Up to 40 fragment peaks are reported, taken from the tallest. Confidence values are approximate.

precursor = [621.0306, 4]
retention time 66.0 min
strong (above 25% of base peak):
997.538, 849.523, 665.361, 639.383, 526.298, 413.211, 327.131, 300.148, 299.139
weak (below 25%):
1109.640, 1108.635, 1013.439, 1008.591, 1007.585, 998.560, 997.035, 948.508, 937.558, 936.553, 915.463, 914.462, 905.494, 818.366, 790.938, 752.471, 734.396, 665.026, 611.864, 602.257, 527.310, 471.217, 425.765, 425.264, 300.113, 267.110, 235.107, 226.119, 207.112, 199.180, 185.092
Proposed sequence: LENNMPFFYDYHFNENKMK (confidence 0.60)
Measured neutral mass: 2480.093 Da
Fragment assignments: 818.366: y12++; 602.257: b5; 471.217: b4

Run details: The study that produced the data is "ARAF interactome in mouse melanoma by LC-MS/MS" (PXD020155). Derived from Mus musculus. Sample details: strain: NRAS-mutated mouse melanoma cells; material: cultured melanoma cells; medium: HAM F-12 with 10% fetal bovine serum; extract: anti-ARAF immunoprecipitation, on-bead tryptic digest. The digestion used trypsin. MS/MS on Q Exactive HF-X, fragmentation by HCD.